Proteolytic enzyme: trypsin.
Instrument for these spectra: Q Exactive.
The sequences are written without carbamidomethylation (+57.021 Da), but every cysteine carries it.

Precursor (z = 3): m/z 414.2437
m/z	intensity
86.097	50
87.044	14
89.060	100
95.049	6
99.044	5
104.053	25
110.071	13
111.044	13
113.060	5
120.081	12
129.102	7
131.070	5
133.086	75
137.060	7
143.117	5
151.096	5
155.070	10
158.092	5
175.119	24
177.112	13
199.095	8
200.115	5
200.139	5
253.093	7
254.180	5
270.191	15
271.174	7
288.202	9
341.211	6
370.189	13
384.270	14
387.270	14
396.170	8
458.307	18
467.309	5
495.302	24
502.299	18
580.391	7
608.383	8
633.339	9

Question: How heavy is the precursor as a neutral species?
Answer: That works out to 1239.709 Da: (m/z − 1.00728) × 3.

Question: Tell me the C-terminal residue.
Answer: R (arginine).

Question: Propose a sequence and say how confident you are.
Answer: RLPQLMDVLR
Estimated confidence: confident, 99%

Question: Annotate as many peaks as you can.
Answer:
86.10: imm(L/I)
104.05: imm(M)
175.12: y1
495.30: b4
502.30: y4
270.19: b2
387.27: y3
288.20: y2
633.34: y5
608.38: b5
580.39: a5
271.17: y2-NH3
467.31: a4
158.09: y1-NH3

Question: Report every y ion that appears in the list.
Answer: y1, y2, y3, y4 and y5.

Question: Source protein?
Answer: CCR4-NOT transcription complex subunit 1 (cnot1.L, A0A1L8GLF8), residues 1834 to 1843.

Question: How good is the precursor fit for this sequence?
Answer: Since the calculated m/z is 414.2447, the error works out to -2.3 ppm.

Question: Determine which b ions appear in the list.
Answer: b2, b4 and b5.